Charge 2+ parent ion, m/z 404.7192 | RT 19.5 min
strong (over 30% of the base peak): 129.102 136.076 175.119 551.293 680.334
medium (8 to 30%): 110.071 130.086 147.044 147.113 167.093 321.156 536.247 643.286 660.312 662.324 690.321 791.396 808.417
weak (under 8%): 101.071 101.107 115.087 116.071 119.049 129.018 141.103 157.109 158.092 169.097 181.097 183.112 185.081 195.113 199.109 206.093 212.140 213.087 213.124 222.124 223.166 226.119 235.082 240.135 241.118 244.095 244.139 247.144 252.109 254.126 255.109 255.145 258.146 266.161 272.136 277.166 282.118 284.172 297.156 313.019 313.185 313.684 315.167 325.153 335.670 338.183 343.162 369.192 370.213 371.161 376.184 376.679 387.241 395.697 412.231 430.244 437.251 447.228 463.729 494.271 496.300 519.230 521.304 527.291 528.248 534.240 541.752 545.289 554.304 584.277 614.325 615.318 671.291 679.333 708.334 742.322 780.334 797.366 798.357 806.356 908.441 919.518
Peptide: KEGGVYR - high
Modifications: none | Calculated monoisotopic mass: 807.4239 Da | Share of listed intensity explained: 42% | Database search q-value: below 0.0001 | Protein: DUF4776 domain-containing protein (g.10881, A0A1B6GNJ3) | Order not fixed by the main ion series: none
Assigned peaks: 175.119 = y1 | 338.183 = y2 | 437.251 = y3 | 494.271 = y4 | 551.293 = y5 | 680.334 = y6 | 258.146 = b2 | 315.167 = b3 | 157.109 = y1-H2O | 158.092 = y1-NH3 | 321.156 = y2-NH3 | 662.324 = y6-H2O | 240.135 = b2-H2O | 241.118 = b2-NH3 | 297.156 = b3-H2O | 101.107 = a1 | 244.095 = internal EGG | 343.162 = internal EGGV | 136.076 = immonium Y

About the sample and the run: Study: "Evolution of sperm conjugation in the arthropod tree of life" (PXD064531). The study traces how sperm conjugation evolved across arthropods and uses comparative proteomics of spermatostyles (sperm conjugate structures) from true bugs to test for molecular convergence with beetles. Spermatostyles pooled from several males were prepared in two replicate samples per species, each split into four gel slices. The digest was prepared with trypsin. Instrument for these spectra: Orbitrap Fusion Lumos.